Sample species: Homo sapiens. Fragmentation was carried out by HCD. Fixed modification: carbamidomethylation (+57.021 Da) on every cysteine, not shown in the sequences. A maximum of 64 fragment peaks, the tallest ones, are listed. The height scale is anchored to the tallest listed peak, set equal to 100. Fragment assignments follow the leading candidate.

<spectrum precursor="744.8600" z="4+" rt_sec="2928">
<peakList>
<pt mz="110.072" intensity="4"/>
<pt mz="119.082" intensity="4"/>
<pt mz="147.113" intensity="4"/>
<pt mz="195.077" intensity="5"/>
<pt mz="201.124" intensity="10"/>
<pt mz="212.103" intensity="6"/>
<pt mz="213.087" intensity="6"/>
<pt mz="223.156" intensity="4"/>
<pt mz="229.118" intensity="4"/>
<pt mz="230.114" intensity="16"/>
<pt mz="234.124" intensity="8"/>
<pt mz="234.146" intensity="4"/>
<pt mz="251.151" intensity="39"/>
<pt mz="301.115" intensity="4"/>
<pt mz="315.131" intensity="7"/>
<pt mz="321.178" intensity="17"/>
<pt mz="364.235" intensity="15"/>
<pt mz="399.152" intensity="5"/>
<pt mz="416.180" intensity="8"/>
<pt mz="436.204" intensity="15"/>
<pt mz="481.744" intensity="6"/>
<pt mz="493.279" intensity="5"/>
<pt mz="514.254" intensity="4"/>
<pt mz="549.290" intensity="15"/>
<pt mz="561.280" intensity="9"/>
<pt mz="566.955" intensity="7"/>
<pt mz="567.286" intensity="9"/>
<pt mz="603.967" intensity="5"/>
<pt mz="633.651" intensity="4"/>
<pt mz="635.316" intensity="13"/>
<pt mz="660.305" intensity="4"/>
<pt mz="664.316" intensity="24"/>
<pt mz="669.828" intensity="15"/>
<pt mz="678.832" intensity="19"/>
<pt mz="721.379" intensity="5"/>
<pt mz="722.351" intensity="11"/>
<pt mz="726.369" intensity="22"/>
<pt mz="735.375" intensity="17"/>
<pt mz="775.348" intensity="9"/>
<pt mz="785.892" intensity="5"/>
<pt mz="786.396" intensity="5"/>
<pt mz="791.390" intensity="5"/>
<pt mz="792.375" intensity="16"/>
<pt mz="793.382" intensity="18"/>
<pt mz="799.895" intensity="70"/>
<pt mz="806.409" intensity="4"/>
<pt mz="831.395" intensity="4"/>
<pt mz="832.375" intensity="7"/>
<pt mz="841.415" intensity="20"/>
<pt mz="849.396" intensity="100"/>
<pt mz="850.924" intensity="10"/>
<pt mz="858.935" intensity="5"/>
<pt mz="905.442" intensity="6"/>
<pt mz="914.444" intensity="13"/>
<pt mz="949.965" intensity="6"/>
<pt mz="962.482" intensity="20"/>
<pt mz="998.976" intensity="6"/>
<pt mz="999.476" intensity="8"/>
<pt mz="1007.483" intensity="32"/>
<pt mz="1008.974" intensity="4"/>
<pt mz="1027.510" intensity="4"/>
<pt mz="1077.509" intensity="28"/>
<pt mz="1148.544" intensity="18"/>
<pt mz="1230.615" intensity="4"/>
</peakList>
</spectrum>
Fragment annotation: [(110.072, "immonium H"), (147.113, "y1"), (201.124, "internal SL"), (212.103, "internal TQ-H2O"), (223.156, "a2"), (229.118, "internal DL"), (230.114, "internal TQ"), (234.146, "y2"), (251.151, "b2"), (301.115, "internal NDA"), (315.131, "internal QAD"), (321.178, "y3"), (364.235, "b3"), (416.180, "internal TQAD"), (436.204, "y4"), (481.744, "y9++"), (493.279, "b4"), (514.254, "b9++"), (549.290, "y5"), (567.286, "b15+++"), (633.651, "b17+++"), (635.316, "b11++"), (664.316, "y6"), (669.828, "b12-H2O++"), (678.832, "b12++"), (722.351, "b6"), (726.369, "b13-H2O++"), (735.375, "b13++"), (775.348, "y7-NH3"), (791.390, "b14-NH3++"), (792.375, "y7"), (793.382, "b7"), (799.895, "b14++"), (832.375, "y8-NH3"), (841.415, "b15-H2O++"), (849.396, "y8"), (905.442, "b16-H2O++"), (914.444, "b16++"), (949.965, "b17++"), (962.482, "y9"), (998.976, "b18-NH3++"), (999.476, "b18-NH3++ 13C"), (1007.483, "b18++"), (1077.509, "y10"), (1148.544, "y11")]
Hits: {"LHLENDAPHLESLETQADLGQDLDSSK as its M+1 isotope": 0.90}
Modified residues: none
Calculated mass: 2974.4156 Da
Organism: Homo sapiens
Residues whose order the peaks leave open: L1-H2, N5-D6, P8-H9, L10-E11